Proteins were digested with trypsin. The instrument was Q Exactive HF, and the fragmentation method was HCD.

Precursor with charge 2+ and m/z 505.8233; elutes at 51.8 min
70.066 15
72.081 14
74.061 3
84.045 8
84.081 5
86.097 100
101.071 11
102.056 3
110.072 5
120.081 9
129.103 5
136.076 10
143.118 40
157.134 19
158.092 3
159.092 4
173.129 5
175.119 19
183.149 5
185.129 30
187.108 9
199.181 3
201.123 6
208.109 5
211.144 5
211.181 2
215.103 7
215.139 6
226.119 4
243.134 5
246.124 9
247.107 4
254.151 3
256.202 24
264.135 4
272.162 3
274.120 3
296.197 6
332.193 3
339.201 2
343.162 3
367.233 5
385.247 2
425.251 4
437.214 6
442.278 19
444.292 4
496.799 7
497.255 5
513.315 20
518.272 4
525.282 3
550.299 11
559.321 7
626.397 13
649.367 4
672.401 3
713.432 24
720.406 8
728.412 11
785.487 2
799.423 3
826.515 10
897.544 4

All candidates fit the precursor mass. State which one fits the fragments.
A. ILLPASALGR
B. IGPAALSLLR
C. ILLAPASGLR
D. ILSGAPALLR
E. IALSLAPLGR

E fits best.

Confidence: 0.99
Assigned peaks: 70.066: imm P, 86.097: imm L/I, 157.134: a2, 158.092: y1-NH3, 173.129: internal LS-CO, 175.119: y1, 183.149: internal PL-CO, 185.129: b2, 201.123: internal LS, 211.144: internal PL, 254.151: internal ALS-H2O, 272.162: internal ALS, 339.201: internal APLG, 367.233: b4-H2O, 385.247: b4, 425.251: y4-NH3, 442.278: y4, 513.315: y5, 626.397: y6, 713.432: y7, 826.515: y8